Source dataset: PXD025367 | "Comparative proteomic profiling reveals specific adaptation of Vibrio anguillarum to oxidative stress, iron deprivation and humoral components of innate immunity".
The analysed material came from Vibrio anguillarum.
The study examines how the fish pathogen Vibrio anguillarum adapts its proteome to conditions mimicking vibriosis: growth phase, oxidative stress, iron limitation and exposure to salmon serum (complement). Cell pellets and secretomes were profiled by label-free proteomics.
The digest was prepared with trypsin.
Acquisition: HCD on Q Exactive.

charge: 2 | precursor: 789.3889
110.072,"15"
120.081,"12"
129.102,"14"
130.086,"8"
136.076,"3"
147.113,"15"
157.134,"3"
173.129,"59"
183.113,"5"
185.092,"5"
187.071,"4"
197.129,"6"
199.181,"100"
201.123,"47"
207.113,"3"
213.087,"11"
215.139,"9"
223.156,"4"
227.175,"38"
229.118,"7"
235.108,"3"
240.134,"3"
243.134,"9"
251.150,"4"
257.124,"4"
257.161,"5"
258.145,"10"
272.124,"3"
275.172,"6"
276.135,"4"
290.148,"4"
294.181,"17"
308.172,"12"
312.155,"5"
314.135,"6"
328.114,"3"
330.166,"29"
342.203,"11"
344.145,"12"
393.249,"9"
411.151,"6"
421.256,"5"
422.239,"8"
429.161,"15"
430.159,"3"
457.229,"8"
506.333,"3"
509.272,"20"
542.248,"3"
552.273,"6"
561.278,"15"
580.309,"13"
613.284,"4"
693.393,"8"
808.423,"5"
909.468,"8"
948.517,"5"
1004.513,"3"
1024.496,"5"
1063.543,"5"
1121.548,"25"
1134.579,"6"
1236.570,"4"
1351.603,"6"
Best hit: LLDDPDTDLASFQK
Assignment confidence: high, 99%
Modifications: none | Formula: C69H108N16O26 | Error: +0.7 ppm | Neutral mass: 1576.763 Da | Residues whose order the peaks leave open: none
Ion assignments: 120.081 is imm(F), 129.102 is y1-H2O, 130.086 is y1-NH3, 147.113 is y1, 185.092 is internal-DP-CO, 199.181 is a2, 207.113 is internal-SF-CO, 213.087 is internal-DP, 227.175 is b2, 229.118 is internal-LD, 235.108 is internal-SF, 257.161 is y2-H2O, 258.145 is y2-NH3, 275.172 is y2, 276.135 is internal-FQ, 314.135 is internal-PDT, 328.114 is internal-DDP, 342.203 is b3, 344.145 is internal-LDD, 422.239 is y3, 429.161 is internal-DPDT, 457.229 is b4, 509.272 is y4, 542.248 is internal-PDTDL, 552.273 is y10-H2O(2+), 561.278 is y10(2+), 580.309 is y5, 613.284 is internal-PDTDLA, 693.393 is y6, 808.423 is y7, 909.468 is y8, 1024.496 is y9, 1121.548 is y10, 1236.570 is y11, 1351.603 is y12
Probably co-isolated: SLELADGEQQIVFK [z=2] - 201.123 is b2, 294.181 is y2, 330.166 is b3, 393.249 is y3, 506.333 is y4, 948.517 is y8, 1063.543 is y9, 1134.579 is y10